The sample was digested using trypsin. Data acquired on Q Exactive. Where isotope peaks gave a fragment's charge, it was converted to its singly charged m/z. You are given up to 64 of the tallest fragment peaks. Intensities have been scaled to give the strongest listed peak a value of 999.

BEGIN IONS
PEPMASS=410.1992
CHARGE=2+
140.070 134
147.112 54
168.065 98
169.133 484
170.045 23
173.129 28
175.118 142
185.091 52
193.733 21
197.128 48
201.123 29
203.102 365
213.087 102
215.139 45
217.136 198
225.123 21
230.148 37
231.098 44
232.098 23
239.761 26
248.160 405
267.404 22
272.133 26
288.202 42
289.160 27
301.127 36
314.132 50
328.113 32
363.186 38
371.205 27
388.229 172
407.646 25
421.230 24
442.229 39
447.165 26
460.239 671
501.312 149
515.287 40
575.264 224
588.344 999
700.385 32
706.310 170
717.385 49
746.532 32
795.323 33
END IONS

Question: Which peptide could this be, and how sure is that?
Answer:
- LMDPDTK	99%

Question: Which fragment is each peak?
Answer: y1 (147.112), a2 (217.136), y2-H2O (230.148), y2 (248.160), int PDT (314.132), int DPD (328.113), y3 (363.186), y4-H2O (442.229), y4 (460.239), y5 (575.264), y6 (706.310)

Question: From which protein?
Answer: Actin-related protein 2/3 complex subunit 3 (ARPC3, O15145), residues 8 to 14.

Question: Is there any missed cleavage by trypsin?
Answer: No, none.

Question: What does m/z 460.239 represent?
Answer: Peak at m/z 460.239, assigned y4: the last 4 residues (PDTK), charge 1+.

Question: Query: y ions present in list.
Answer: y1, y2, y3, y4, y5 and y6.